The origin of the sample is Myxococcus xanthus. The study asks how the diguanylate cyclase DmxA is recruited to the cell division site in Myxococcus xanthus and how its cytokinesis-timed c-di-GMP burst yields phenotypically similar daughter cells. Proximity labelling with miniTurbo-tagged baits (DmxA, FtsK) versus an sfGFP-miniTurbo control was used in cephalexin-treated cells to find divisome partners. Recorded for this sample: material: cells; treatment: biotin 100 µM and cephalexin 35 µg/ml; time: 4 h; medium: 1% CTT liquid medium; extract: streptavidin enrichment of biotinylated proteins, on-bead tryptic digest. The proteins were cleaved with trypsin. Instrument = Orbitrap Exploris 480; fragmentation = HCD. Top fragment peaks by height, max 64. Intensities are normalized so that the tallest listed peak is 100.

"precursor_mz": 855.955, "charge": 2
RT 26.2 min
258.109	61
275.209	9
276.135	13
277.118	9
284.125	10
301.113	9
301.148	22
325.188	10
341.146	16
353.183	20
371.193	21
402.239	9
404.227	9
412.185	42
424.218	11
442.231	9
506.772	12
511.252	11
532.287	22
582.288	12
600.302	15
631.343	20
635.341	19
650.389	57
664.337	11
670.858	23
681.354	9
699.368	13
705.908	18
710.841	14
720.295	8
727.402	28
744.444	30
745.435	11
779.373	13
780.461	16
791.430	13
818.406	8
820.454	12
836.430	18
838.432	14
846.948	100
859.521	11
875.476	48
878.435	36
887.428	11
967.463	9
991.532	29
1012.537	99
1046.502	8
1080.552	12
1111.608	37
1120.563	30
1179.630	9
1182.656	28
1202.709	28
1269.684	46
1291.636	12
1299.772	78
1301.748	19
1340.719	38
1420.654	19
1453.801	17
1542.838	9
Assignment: EQIASAVHMIVQQTR, probability 0.99
Modified residues: none; Theoretical neutral mass: 1709.8883 Da; Intensity explained: 57%; Bonds covered: 12 of 14; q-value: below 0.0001; Neutral mass: 1709.895 Da; Order not shown by the fragments: Q13-R15
Labelled peaks: 846.948 [parent-H2O++] | 1012.537 [y8] | 258.109 [b2] | 875.476 [y7] | 1269.684 [y11] | 1340.719 [y12] | 1111.608 [y9] | 744.444 [y6] | 727.402 [y13++] | 1182.656 [y10] | 670.858 [y12++] | 532.287 [y4] | 371.193 [b3] | 631.343 [y5] | 353.183 [b3-H2O] | 635.341 [y11++] | 836.430 [b8] | 1453.801 [y13] | 600.302 [b6] | 699.368 [b7] | 791.430 [y14++] | 582.288 [b6-H2O] | 506.772 [y8++] | 1080.552 [b10] | 511.252 [b5-H2O] | 424.218 [b4-H2O] | 967.463 [b9] | 442.231 [b4] | 404.227 [y3] | 681.354 [b7-H2O] | 1179.630 [b11] | 818.406 [b8-H2O]